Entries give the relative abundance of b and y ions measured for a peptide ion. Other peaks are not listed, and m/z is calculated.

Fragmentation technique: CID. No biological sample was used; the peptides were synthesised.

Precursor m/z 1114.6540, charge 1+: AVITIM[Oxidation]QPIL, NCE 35
342.239/1 (y3)
470.297/7 (y4)
498.329/9 (b5)
617.333/50 (y5)
645.364/29 (b6)
730.417/5 (y6)
773.423/100 (b7)
831.464/28 (y7)
870.475/26 (b8)
944.549/24 (y8)
983.559/69 (b9)

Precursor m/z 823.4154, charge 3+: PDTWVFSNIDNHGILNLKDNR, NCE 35
289.162/14 (y2)
314.135/5 (b3)
404.189/1 (y3)
436.751/1 (y7++)
500.214/7 (b4)
521.804/3 (y9++)
532.284/2 (y4)
590.333/2 (y10++)
599.282/10 (b5)
645.368/2 (y5)
647.355/11 (y11++)
704.868/11 (y12++)
713.823/2 (b12++)
742.334/2 (b13++)
746.351/13 (b6)
759.411/7 (y6)
761.410/6 (y13++)
798.876/3 (b14++)
861.948/32 (y15++)
872.495/7 (y7)
912.439/1 (b16++)
935.482/100 (y16++)
947.426/2 (b8)
985.579/58 (y8)
1042.600/5 (y9)
1060.510/2 (b9)
1078.056/24 (y18++)
1090.542/41 (b19++)
1128.580/18 (y19++)
1147.564/1 (b20++)
1175.537/3 (b10)
1186.093/8 (y20++)
1293.702/2 (y11)

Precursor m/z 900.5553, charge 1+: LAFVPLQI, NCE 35
260.160/2 (y2)
332.197/2 (b3)
373.245/1 (y3)
431.265/3 (b4)
470.297/100 (y4)
528.318/2 (b5)
569.366/8 (y5)
641.402/8 (b6)
716.434/9 (y6)
769.461/32 (b7)
787.471/4 (y7)

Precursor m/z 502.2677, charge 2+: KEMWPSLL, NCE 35
245.186/10 (y2)
258.145/2 (b2)
332.218/2 (y3)
380.178/2 (b6++)
389.185/24 (b3)
429.271/100 (y4)
436.720/41 (b7++)
575.265/92 (b4)
615.350/20 (y5)
672.317/3 (b5)
746.391/3 (y6)
759.349/18 (b6)
872.433/65 (b7)

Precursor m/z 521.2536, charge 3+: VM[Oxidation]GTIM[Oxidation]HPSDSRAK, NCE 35
247.111/6 (b2)
380.701/10 (y7++)
401.683/3 (b7++)
449.230/2 (y8++)
461.283/6 (y4)
493.725/9 (b9++)
551.239/3 (b10++)
576.310/1 (y5)
579.290/6 (y10++)
594.755/4 (b11++)
629.814/4 (y11++)
658.325/100 (y12++)
663.342/2 (y6)
708.324/4 (b13++)
731.842/17 (y13++)
760.395/5 (y7)
802.359/3 (b7)

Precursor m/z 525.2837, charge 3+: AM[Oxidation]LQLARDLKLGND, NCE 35
219.080/7 (b2)
332.164/5 (b3)
400.726/2 (b7++)
418.193/2 (y4)
458.239/9 (b8++)
460.222/6 (b4)
465.754/4 (y8++)
501.272/21 (y9++)
514.781/1 (b9++)
546.288/3 (y5)
557.814/15 (y10++)
573.307/2 (b5)
578.829/1 (b10++)
621.844/21 (y11++)
644.344/1 (b6)
659.372/2 (y6)
663.882/5 (b12++)
678.386/100 (y12++)
720.903/12 (b13++)
751.903/7 (y13++)
774.399/2 (y7)

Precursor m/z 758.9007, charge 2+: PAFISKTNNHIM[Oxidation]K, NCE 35
294.148/11 (y2)
316.166/46 (b3)
373.216/11 (b7++)
407.232/7 (y3)
429.250/36 (b4)
430.237/7 (b8++)
437.216/4 (y7++)
501.263/11 (y8++)
516.282/25 (b5)
544.291/32 (y4)
544.779/11 (y9++)
601.322/14 (y10++)
612.330/86 (b11++)
644.377/50 (b6)
658.334/18 (y5)
674.856/46 (y11++)
685.848/89 (b12++)
710.374/100 (y12++)
745.424/18 (b7)
772.377/18 (y6)
859.467/11 (b8)
873.425/71 (y7)
973.510/14 (b9)
1001.520/18 (y8)
1088.552/64 (y9)
1110.569/11 (b10)
1201.636/25 (y10)
1223.653/36 (b11)
1348.704/4 (y11)

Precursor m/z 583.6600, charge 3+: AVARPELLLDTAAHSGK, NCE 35
171.113/1 (b2)
199.629/5 (b4++)
204.134/2 (y2)
214.616/2 (y4++)
242.150/2 (b3)
250.135/2 (y5++)
285.653/4 (y6++)
291.166/11 (y3)
312.677/5 (b6++)
336.177/18 (y7++)
369.219/14 (b7++)
393.691/10 (y8++)
398.251/10 (b4)
425.761/49 (b8++)
428.225/17 (y4)
450.233/32 (y9++)
482.303/39 (b9++)
495.304/4 (b5)
499.262/47 (y5)
506.775/12 (y10++)
539.816/17 (b10++)
563.317/4 (y11++)
570.299/42 (y6)
590.340/9 (b11++)
624.346/17 (b6)
625.859/9 (b12++)
627.838/2 (y12++)
661.377/5 (b13++)
671.347/44 (y7)
676.364/4 (y13++)
729.907/22 (b14++)
737.430/66 (b7)
754.415/12 (y14++)
773.423/18 (b15++)
786.374/92 (y8)
789.934/47 (y15++)
801.934/10 (b16++)
839.468/3 (y16++)
850.515/100 (b8)
899.458/35 (y9)
963.599/19 (b9)
1012.542/3 (y10)
1078.625/12 (b10)
1321.747/4 (b13)